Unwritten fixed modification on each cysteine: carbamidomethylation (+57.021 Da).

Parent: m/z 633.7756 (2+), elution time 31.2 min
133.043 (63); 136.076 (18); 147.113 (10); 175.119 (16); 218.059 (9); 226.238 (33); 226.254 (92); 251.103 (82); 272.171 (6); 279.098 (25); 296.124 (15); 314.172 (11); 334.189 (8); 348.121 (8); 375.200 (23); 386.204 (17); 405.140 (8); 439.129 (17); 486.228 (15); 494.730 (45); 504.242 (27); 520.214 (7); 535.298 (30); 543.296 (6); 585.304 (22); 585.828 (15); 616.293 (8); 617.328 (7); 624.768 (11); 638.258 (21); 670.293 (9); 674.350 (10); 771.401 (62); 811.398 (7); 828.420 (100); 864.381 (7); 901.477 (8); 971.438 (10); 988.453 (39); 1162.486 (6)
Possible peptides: {"DYCGPGIENNK": "99%"}
Theoretical neutral mass: 1265.5347 Da
Bonds covered: 8 of 10
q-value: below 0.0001
Peak identities: Imm-C(cam) 133.04, Imm-Y 136.08, y1 147.11, internal-CG 218.06, a2 251.10, b2 279.10, y3 375.20, y7^2 386.20, b3 439.13, y4-18 486.23, y9^2 494.73, y4 504.24, y5 617.33, precursor-18^2 624.77, y6 674.35, y7 771.40, y8-17 811.40, y8 828.42, y9 988.45

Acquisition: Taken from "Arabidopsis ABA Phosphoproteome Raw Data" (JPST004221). Source organism: Arabidopsis thaliana. The sample: strain: Col-0; genotype: wild type; material: root; treatment: abscisic acid (ABA); dose: 50 µM; time: 0 min; extract: phosphopeptide enrichment (HAMMOC). Digestion protease: trypsin. Instrument and fragmentation method: Q Exactive, HCD.